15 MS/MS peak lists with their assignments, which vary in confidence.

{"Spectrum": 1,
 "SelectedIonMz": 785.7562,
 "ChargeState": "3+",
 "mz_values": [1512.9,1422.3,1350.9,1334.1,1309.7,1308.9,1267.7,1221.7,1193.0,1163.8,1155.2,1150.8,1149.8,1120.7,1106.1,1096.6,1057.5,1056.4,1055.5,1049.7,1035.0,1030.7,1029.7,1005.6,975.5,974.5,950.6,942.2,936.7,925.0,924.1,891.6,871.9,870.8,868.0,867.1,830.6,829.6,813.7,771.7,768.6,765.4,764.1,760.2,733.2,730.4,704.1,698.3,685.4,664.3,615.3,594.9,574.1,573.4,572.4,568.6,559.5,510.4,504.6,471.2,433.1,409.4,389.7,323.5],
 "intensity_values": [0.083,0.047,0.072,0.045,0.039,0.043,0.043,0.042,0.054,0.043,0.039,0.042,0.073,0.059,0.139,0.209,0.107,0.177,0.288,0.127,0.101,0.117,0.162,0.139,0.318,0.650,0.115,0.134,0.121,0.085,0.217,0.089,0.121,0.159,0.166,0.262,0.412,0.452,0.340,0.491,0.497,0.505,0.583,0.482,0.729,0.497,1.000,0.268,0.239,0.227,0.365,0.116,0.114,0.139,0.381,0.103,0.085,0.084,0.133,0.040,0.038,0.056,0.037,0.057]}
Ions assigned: 615.3 = y5, 730.4 = y6 +D, 829.6 = y7 +V, 1029.7 = y9 +SL, 1350.9 = y12 +SAY, 1120.7 = y20^2, 1005.6 = b9, 1163.8 = b11 +SA, 764.1 = b14^2 +YSL, 813.7 = b15^2 +V, 1308.9 = b12-H2O, 664.3 = b12^2 or y18^3, 1030.7 = y9+i
Proposed peptide: DIHTLAQLISAYSLVDPEK(carb)AK [40%]; something unlisted [60%]

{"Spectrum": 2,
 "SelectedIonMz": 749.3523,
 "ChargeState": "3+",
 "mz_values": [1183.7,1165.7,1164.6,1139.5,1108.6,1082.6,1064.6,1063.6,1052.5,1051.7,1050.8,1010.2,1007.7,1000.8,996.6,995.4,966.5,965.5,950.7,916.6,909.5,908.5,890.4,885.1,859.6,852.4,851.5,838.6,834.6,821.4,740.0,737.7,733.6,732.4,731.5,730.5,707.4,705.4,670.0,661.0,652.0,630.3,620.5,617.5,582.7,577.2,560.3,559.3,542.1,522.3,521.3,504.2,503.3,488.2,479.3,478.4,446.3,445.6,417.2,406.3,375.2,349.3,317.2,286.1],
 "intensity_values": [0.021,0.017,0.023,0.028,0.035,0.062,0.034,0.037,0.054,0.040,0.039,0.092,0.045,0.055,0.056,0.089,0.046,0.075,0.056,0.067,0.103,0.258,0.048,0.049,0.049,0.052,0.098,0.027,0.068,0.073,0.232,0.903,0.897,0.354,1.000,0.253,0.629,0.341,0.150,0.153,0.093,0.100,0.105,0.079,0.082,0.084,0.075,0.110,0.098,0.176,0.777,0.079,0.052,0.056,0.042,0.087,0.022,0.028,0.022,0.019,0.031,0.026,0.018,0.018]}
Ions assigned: 349.3 = y3 +TTK, 478.4 = y4 +E, 851.5 = y8, 908.5 = y9 +G, 995.4 = y10 +S, 1082.6 = y11 +S, 542.1 = y11^2, 1183.7 = y12 +T, 965.5 = y18^2, 446.3 = b4, 730.5 = b7 +NGL, 916.6 = b8 +E(cam), 1063.6 = b9 +F, 1164.6 = b10 +T, 582.7 = b10^2, 670.0 = b12^2 +SS, 885.1 = b17^2, 1050.8 = b20^2 +ETT, 661.0 = b12-H2O^2, 852.4 = y8+i, 909.5 = y9+i, 996.6 = y10+i, 1165.7 = b10+i
Proposed peptide: TKSENGLE(cam)FTSSGSANTETTK [55%]; (cam)-TKSENGLEFTSSGSANTETTK [5%]; TKSE(cam)NGLEFTSSGSANTETTK [5%]; something unlisted [35%]
Localization is not certain.

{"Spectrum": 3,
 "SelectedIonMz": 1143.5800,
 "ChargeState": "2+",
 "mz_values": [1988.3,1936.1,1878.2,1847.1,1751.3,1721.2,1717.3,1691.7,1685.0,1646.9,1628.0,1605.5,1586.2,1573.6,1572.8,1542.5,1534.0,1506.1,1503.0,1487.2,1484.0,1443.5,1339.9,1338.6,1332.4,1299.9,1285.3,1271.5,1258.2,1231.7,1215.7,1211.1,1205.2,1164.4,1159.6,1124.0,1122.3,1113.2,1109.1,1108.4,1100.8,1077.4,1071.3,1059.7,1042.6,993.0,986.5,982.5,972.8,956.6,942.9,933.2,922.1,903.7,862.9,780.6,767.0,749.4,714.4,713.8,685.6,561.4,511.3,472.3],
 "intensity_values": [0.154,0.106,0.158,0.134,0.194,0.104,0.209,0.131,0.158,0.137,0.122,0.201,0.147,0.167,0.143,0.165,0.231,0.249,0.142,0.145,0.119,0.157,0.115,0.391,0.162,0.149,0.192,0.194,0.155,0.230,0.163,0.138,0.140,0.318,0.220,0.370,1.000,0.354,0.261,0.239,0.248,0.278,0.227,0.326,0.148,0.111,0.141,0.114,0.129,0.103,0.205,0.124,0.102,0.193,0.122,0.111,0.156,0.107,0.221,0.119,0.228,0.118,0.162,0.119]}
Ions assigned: nothing assigned
Proposed peptide: unassigned

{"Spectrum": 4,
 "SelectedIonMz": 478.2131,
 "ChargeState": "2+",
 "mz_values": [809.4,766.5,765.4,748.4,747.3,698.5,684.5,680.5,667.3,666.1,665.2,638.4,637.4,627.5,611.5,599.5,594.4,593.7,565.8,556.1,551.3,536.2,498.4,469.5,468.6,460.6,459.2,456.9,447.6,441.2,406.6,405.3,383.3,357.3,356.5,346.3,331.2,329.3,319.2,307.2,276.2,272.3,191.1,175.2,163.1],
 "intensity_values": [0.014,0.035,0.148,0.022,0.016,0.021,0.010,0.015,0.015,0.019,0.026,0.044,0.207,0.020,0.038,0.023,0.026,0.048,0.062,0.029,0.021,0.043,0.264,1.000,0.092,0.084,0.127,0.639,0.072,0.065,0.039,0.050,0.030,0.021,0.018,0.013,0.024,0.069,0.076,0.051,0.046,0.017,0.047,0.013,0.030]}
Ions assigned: 276.2 = y2 +EK, 405.3 = y3 +E, 536.2 = y4 +M, 637.4 = y5 +T, 765.4 = y6 +Q, 383.3 = y6^2, 191.1 = b1 +(carb)-F, 319.2 = b2 +Q, 551.3 = b4 +TM, 809.4 = b6 +EE, 748.4 = y6-NH3, 163.1 = a1, 469.5 = parent-H2O^2, 638.4 = y5+i, 766.5 = y6+i
Proposed peptide: (carb)-FQTMEEK [85%]; something unlisted [15%]
Calculated monoisotopic mass: 954.4117 Da

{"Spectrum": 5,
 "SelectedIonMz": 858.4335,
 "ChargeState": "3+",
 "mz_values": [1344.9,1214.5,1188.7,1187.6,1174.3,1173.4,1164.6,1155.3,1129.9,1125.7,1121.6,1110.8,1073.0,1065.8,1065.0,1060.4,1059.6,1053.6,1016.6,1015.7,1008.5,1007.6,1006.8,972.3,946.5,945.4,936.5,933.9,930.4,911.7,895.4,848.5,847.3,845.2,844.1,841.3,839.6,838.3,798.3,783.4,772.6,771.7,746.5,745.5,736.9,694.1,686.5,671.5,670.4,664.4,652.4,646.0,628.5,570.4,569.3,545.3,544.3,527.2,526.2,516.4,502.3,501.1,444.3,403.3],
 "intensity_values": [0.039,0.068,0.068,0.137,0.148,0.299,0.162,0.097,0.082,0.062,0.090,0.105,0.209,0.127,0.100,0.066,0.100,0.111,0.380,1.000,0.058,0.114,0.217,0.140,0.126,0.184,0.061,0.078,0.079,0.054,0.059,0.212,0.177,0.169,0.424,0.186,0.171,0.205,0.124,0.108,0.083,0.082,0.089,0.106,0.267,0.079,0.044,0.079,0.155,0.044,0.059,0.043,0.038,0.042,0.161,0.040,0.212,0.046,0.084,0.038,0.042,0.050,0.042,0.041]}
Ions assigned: 569.3 = y5, 670.4 = y6 +T, 798.3 = y7 +Q, 945.4 = y8 +F, 1187.6 = y10 +EL, 1015.7 = y18^2, 1065.0 = y19^2 +V, 1129.9 = y20^2 +E, 1173.4 = y21^2 +S, 544.3 = b5, 694.1 = b13^2, 652.4 = y6-H2O, 628.5 = b12-H2O^2, 526.2 = b5-H2O or y14^3, 545.3 = b5+i, 570.4 = y5+i, 671.5 = y6+i, 946.5 = y8+i, 1188.7 = y10+i
Proposed peptide: (carb)-GKSEVPEDLAGFIELFQTPSHTK [55%]; GK(carb)SEVPEDLAGFIELFQTPSHTK [25%]; something unlisted [20%]
Localization is not certain.
Protein: Proliferation marker protein Ki-67 (MKI67, P46013)
Organism: Homo sapiens

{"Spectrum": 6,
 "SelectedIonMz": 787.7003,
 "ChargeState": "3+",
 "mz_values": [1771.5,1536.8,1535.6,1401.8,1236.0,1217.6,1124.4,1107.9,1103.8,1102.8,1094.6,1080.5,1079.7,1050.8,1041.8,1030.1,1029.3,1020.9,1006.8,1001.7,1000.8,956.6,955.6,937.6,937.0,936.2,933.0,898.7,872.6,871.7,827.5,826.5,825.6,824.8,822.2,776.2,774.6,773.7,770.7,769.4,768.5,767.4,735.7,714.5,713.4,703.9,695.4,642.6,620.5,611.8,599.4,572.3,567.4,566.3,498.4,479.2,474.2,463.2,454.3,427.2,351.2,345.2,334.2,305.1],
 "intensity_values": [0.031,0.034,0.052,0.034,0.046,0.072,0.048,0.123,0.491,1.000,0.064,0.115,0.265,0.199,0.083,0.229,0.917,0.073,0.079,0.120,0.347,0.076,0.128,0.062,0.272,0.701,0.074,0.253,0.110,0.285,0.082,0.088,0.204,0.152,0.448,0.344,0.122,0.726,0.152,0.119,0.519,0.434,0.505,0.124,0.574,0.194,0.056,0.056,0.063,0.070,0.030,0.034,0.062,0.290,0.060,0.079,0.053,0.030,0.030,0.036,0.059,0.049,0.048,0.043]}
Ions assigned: 351.2 = y3 +FGK, 479.2 = y4 +Q, 566.3 = y5 +S, 713.4 = y6 +F, 955.6 = y8 +EL, 642.6 = y11^2 +SLK, 822.2 = y14^2 +DDE, 871.7 = y15^2 +V, 936.2 = y16^2 +E, 1000.8 = y17^2 +E, 1029.3 = y18^2 +G, 1102.8 = y19^2 +F, 735.7 = y19^3, 305.1 = b2 +(carb)-NF, 620.5 = b5 +GEE, 703.9 = b12^2, 1535.6 = b13 +E, 768.5 = b13^2, 824.8 = b14^2 +L, 898.7 = b15^2 +F, 1079.7 = b18^2 +SQF, 1107.9 = b19^2 +G, 937.6 = y8-H2O, 345.2 = b3-NH3, 474.2 = b4-NH3, 933.0 = b16-H2O^2, 463.2 = a4, 567.4 = y5+i, 714.5 = y6+i, 956.6 = y8+i
Proposed peptide: (carb)-NFGEEVDDESLKELFSQFGK [55%]; something unlisted [45%]

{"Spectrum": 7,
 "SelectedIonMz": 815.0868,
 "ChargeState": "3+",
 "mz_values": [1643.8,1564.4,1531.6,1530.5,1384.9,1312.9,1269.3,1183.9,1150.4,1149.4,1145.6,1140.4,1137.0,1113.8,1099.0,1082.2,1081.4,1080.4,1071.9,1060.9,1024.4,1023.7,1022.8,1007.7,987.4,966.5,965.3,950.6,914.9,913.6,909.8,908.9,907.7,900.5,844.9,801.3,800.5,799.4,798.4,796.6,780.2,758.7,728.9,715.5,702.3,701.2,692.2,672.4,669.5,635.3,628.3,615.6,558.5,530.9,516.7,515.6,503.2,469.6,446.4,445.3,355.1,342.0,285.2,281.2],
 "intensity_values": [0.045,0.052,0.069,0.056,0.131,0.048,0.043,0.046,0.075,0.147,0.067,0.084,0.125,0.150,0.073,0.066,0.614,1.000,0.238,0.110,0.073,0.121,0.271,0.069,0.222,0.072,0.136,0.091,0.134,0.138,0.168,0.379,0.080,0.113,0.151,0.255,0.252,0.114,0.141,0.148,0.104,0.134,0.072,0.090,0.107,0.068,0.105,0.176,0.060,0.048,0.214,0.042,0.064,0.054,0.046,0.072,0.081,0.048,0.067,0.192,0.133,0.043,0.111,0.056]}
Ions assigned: 445.3 = y4, 558.5 = y5 +L, 672.4 = y6 +N, 800.5 = y7 +Q, 913.6 = y8 +I, 530.9 = y9^2 +F, 844.9 = y15^2, 908.9 = y16^2 +Q, 965.3 = y17^2 +L, 1022.8 = y18^2 +D, 1080.4 = y19^2 +D, 1137.0 = y20^2 +I, 285.2 = b3 +(carb)-GAI, 628.3 = b6 +DDL, 692.2 = b13^2, 1643.8 = b15 +FI, 1113.8 = b20^2, 1149.4 = b21^2 +A, 446.4 = y4+i
Proposed peptide: (carb)-GAIDDLQQGELEAFIQNLNLAK [80%]; something unlisted [20%]

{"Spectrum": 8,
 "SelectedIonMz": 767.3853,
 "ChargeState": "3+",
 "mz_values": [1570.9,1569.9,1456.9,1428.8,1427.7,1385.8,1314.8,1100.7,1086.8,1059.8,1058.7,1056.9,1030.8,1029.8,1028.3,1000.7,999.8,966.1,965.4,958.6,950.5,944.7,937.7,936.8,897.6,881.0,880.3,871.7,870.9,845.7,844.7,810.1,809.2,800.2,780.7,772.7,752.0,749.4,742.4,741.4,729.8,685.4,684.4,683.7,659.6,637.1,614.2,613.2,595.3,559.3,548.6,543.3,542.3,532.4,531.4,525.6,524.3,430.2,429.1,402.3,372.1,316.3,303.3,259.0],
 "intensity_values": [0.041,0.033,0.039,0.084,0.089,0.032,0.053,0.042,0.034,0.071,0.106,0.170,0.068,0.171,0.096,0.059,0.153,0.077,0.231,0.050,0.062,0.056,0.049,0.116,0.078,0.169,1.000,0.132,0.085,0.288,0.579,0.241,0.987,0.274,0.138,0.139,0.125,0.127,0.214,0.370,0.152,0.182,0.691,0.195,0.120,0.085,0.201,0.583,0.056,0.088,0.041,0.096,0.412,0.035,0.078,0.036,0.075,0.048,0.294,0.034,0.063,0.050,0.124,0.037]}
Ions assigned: nothing assigned
Proposed peptide: unassigned

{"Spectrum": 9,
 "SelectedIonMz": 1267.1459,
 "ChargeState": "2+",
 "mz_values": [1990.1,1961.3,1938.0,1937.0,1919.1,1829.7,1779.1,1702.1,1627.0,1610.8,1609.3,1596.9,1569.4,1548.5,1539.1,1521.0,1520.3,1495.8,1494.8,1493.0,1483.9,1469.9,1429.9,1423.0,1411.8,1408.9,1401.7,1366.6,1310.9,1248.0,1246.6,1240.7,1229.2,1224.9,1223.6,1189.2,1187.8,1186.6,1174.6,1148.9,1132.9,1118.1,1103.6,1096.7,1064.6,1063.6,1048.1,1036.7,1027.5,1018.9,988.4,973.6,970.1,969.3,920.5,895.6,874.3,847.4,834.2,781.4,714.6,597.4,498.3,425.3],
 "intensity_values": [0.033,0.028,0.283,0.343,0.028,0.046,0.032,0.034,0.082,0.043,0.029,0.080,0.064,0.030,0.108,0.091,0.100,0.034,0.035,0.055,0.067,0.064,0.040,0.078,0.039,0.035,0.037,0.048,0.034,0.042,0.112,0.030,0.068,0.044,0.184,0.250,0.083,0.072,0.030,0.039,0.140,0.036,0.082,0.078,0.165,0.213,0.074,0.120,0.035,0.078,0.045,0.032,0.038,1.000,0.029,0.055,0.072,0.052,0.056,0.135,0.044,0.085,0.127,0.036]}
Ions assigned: 781.4 = y6, 895.6 = y7 +N, 1063.6 = y9 +PA, 1223.6 = y10 +C(cam), 1494.8 = y13 +SAL, 920.5 = y16^2 +PTF, 1937.0 = y17 +P, 969.3 = y17^2, 1132.9 = y20^2 +DIV, 1189.2 = y21^2 +L, 498.3 = b4, 597.4 = b5 +V, 1610.8 = a15, 1064.6 = y9+i, 1495.8 = y13+i, 1938.0 = y17+i
Proposed peptide: (carb)-ILDIVPPTFSALC(cam)PANPTC(cam)IYK [40%]; something unlisted [60%]

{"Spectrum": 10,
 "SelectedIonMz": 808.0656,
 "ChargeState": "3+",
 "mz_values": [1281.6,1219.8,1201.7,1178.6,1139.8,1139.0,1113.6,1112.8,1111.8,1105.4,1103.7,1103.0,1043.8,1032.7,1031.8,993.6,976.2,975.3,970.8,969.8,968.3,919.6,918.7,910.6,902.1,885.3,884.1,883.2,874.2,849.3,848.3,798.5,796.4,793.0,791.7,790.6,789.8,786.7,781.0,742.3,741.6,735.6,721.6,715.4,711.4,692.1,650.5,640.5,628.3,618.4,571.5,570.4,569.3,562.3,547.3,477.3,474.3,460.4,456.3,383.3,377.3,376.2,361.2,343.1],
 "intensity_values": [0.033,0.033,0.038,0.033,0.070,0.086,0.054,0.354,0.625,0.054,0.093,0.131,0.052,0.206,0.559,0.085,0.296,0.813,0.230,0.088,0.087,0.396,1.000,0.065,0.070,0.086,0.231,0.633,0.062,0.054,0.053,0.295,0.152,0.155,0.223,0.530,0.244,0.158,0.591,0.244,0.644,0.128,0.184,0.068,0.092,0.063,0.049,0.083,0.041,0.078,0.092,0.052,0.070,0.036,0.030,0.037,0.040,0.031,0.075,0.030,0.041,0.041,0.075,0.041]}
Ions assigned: 1139.0 = b20^2
Proposed peptide: (cam)-DENVPPTVEFGPEYFDGLVIK [20%]; RLIMNPSYYNLGDVSHDSVNK [5%]; something unlisted [75%]

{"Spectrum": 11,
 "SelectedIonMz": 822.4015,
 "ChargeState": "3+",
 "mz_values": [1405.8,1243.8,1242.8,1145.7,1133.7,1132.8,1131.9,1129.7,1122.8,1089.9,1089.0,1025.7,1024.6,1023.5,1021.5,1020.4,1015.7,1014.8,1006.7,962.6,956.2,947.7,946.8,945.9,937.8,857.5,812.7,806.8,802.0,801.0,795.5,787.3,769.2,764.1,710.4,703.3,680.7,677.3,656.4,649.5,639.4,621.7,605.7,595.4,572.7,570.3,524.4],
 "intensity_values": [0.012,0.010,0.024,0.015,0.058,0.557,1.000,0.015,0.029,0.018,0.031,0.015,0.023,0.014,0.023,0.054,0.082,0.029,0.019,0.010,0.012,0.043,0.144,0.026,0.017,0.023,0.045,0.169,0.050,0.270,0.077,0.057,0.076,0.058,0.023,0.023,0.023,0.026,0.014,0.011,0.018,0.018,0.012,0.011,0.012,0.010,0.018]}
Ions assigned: 1020.4 = y19^2, 1131.9 = b21^2
Proposed peptide: (cam)-LLAAALKSHSGNISC(cam)MDFSSNGK [30%]; something unlisted [70%]

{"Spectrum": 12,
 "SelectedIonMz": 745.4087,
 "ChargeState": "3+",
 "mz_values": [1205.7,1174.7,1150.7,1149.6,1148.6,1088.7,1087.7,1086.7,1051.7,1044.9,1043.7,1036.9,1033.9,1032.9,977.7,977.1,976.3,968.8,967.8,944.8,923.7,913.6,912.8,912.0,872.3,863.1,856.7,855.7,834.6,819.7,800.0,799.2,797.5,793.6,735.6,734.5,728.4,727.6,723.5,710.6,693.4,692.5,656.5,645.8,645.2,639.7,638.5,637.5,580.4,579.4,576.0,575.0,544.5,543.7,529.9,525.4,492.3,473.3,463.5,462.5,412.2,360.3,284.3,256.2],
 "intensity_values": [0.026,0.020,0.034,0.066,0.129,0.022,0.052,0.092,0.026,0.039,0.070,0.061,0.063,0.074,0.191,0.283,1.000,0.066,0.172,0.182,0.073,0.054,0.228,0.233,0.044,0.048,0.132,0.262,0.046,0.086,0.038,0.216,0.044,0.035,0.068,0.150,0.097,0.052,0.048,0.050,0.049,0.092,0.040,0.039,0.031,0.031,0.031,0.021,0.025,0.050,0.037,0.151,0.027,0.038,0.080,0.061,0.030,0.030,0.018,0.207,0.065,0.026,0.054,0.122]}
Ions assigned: 492.3 = y4, 579.4 = y5 +S, 692.5 = y6 +L, 793.6 = y7 +T, 1051.7 = y9 +EE, 1148.6 = y10 +P, 575.0 = y10^2, 656.5 = y11^2 +Y, 734.5 = y12^2 +R, 799.2 = y13^2 +E, 855.7 = y14^2 +I, 912.0 = y15^2 +I, 976.3 = y16^2 +Q, 1032.9 = y17^2 +L, 284.3 = b2 +(cam)-LL, 412.2 = b3 +Q, 525.4 = b4 +I, 638.5 = b5 +I, 923.7 = b7 +ER, 462.5 = b7^2, 1086.7 = b8 +Y, 872.3 = b14^2, 819.7 = b13-H2O^2, 256.2 = a2, 580.4 = y5+i, 693.4 = y6+i, 1087.7 = b8+i, 1149.6 = y10+i
Proposed peptide: (cam)-LLQIIERYPEETLSLMTK [85%]; something unlisted [15%]
Calculated monoisotopic mass: 2233.2028 Da
Protein: DNA-dependent protein kinase catalytic subunit (PRKDC, P78527)
Organism: Homo sapiens

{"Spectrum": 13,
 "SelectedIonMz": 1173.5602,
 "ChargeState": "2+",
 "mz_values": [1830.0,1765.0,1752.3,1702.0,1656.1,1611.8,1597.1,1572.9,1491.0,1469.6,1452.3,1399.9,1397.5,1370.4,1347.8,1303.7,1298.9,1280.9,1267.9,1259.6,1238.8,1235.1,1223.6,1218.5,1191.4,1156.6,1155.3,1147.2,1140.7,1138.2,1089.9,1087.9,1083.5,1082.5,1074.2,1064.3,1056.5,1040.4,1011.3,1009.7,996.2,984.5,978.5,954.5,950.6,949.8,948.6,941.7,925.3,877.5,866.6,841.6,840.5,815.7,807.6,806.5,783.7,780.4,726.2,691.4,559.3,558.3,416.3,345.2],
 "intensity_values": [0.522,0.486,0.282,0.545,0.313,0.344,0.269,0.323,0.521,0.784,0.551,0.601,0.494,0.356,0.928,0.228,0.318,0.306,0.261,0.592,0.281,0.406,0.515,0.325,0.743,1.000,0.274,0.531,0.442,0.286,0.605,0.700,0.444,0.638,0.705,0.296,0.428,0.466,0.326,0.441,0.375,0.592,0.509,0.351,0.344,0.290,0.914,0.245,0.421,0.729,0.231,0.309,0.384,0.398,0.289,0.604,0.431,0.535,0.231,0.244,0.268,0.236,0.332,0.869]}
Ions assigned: 691.4 = y5, 806.5 = y6 +D, 877.5 = y7 +A, 948.6 = y8 +A, 1303.7 = y11 +INQ, 1702.0 = y15, 1087.9 = y20^2, 558.3 = b5, 1156.6 = b11, 840.5 = b8-NH3, 954.5 = b9-H2O, 345.2 = y3 or a3, 807.6 = y6+i, 949.8 = y8+i
Proposed peptide: (carb)-ESLNASIVDAINQAADC(cam)WGIR [90%]
Calculated monoisotopic mass: 2345.1070 Da
Protein: Stomatin-like protein 2, mitochondrial (STOML2, Q9UJZ1)
Organism: Homo sapiens

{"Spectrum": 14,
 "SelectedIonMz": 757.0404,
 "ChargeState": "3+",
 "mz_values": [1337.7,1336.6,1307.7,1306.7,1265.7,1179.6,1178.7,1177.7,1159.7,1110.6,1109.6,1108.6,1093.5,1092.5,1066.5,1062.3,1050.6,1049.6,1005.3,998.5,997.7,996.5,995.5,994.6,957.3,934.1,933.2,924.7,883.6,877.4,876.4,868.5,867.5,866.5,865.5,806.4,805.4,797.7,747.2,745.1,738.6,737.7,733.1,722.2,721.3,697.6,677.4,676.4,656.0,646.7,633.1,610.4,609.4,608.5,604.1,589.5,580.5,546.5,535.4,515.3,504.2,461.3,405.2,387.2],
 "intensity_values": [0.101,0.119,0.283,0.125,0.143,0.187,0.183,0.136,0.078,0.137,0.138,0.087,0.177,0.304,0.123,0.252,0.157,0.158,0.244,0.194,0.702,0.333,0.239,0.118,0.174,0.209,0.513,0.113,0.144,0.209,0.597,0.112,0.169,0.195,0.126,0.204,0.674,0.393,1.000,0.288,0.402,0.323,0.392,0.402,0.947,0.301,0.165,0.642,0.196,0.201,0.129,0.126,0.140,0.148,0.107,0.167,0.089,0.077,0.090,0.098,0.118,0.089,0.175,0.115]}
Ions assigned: 405.2 = y3 +EEK, 504.2 = y4 +V, 676.4 = y6 +N(deam)G, 805.4 = y7 +E, 876.4 = y8 +A, 1005.3 = y9 +E, 1092.5 = y10 +S, 546.5 = y10^2, 957.3 = y18^2, 1177.7 = b11, 589.5 = b11^2, 633.1 = b12^2 +S, 697.6 = b13^2 +E, 733.1 = b14^2 +A, 797.7 = b15^2 +E, 883.6 = b17^2 +N(deam)G, 933.2 = b18^2 +V, 997.7 = b19^2 +E, 387.2 = y3-H2O, 535.4 = b5-H2O, 1159.7 = b11-H2O, 580.5 = b11-H2O^2, 677.4 = y6+i, 806.4 = y7+i, 877.4 = y8+i, 1093.5 = y10+i
Proposed peptide: EVKPVGPDLELSEAEN(deam)GVEEK [95%]
Calculated monoisotopic mass: 2268.1009 Da
Protein: Isoform 3 of GRAM domain-containing protein 2B (GRAMD2B, Q96HH9-3)
Organism: Homo sapiens

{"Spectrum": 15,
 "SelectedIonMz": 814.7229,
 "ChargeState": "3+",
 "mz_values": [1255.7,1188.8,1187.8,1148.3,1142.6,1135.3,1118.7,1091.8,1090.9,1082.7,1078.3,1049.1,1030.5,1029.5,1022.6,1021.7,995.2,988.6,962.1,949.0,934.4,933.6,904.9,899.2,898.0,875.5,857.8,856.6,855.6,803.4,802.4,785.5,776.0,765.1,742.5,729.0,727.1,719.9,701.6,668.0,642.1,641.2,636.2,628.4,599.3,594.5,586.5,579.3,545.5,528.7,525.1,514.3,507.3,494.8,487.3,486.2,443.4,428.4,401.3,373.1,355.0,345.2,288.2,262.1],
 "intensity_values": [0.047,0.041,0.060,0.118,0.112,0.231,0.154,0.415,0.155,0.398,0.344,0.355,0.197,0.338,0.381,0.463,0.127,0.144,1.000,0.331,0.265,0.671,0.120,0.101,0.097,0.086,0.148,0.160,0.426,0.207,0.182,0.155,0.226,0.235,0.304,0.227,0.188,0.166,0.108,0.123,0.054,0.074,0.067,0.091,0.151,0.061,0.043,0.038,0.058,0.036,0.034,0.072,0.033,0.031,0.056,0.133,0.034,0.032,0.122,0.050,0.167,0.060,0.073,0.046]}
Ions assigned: nothing assigned
Proposed peptide: unassigned

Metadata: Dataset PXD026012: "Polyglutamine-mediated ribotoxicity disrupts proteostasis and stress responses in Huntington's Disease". The study's record names Homo sapiens and Mus musculus. The study asks how polyglutamine-expanded huntingtin disrupts translation, leading to ribosome pausing, collisions and eIF5A depletion in Huntington's disease models. Proteomics was done on isolated polysomes, including RNase-digested polysomes, and on detergent-resistant aggregate fractions from HD mouse brain and cultured cells. Polysome or detergent-resistant aggregate proteins precipitated with methanol-chloroform, reduced, alkylated and trypsin digested in urea. Peptides were separated by nanoLC on a C18 EASY-Spray column and analysed by data-dependent MS/MS on a Q Exactive Plus or Orbitrap Elite. Digestion protease: trypsin. Expect fragment mass errors of up to 0.5 m/z.